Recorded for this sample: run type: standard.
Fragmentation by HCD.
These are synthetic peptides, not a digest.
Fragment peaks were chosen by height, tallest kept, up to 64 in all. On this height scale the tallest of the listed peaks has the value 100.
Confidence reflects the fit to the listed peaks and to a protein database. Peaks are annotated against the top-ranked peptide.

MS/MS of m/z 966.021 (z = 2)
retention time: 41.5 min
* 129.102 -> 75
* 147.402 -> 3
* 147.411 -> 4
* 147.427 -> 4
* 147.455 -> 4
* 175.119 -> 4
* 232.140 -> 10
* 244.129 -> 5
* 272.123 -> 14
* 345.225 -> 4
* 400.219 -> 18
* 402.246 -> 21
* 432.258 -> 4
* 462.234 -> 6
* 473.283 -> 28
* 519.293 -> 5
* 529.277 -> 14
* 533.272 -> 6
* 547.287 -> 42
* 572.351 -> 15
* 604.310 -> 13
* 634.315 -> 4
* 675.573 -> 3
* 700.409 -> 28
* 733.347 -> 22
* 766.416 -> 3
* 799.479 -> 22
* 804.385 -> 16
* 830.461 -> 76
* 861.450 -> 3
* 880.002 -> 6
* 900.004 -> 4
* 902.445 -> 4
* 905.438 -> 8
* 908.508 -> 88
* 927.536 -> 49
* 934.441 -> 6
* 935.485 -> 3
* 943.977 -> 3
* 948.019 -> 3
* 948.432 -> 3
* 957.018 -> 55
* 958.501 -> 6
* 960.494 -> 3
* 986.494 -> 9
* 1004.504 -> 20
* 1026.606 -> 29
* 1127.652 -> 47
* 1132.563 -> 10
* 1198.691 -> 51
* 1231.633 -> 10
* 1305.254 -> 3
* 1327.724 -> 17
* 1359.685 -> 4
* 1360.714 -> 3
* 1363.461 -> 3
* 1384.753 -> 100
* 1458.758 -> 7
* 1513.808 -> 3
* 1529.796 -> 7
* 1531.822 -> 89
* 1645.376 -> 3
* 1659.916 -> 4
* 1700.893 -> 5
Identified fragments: 175.119 is y1, 232.140 is y2, 244.129 is a3, 272.123 is b3, 345.225 is y3, 400.219 is b4, 402.246 is y4, 432.258 is int(GVKF), 462.234 is int(KFGE), 473.283 is y5, 519.293 is a5, 529.277 is b5-H2O, 547.287 is b5, 572.351 is y6, 604.310 is b6, 700.409 is y7, 733.347 is b7, 766.416 is y15++, 799.479 is y8, 804.385 is b8, 830.461 is y16++, 880.002 is y17++, 905.438 is b9, 908.508 is y18++, 927.536 is y9, 957.018 is p-H2O++, 986.494 is b10-H2O, 1004.504 is b10, 1026.606 is y10, 1127.652 is y11, 1132.563 is b11, 1198.691 is y12, 1231.633 is b12, 1327.724 is y13, 1359.685 is b13, 1384.753 is y14, 1458.758 is b14, 1513.808 is y15-H2O, 1529.796 is b15, 1531.822 is y15, 1659.916 is y16
Assignment: DGVKFGEATVQVQVAGLGR, 99%
Formula: C84H139N25O27
Calculated mass: 1930.0272 Da
Matched intensity: 86%
Backbone bonds with an ion: 18 of 18
Observed mass: 1930.027 Da
Residues the ladder does not order: none